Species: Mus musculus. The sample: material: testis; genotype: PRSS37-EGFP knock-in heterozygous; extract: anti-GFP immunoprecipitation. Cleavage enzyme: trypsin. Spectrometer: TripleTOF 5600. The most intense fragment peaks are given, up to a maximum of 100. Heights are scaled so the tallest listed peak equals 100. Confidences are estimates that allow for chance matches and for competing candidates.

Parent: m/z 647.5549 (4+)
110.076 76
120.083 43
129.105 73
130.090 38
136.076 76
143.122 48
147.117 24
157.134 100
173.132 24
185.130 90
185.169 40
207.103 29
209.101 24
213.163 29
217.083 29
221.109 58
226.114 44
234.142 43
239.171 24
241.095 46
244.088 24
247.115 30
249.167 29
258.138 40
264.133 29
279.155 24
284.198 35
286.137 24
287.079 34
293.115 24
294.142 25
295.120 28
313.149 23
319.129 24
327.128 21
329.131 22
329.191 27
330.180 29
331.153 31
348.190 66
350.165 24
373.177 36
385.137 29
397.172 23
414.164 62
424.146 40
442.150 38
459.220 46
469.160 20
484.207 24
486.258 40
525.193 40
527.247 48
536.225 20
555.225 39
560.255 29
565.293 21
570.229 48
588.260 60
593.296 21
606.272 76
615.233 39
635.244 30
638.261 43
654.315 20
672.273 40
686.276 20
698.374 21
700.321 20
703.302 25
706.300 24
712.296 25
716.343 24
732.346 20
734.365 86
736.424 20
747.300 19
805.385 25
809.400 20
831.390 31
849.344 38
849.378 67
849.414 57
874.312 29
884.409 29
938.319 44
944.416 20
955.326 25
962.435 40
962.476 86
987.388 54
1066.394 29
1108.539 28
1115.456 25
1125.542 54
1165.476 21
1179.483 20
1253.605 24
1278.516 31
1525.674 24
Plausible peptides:
#1 LAVLGSC(cam)HM(ox)FSDQYLDKEENSK (prob. 0.90)
Mods: carbamidomethylation on C7 and oxidation on M9
Elemental formula: C110H171N29O39S2
Source protein: Intraflagellar transport protein 52 homolog (Ift52, Q62559)
Position in protein: 211-232
Taxon: Mus musculus
Assignments: 157.134 a2, 185.130 b2, 734.365 y6, 962.476 y8, 606.272 y5, 136.076 imm(Y), 348.190 y3, 588.260 y5-18, 1125.542 y9, 459.220 y4-18, 120.083 imm(F), 234.142 y2, 486.258 int(LDKE), 442.150 int(GSC(cam)H), 284.198 b3, 831.390 y7-18, 330.180 y3-18, 716.343 y6-18, 1253.605 y10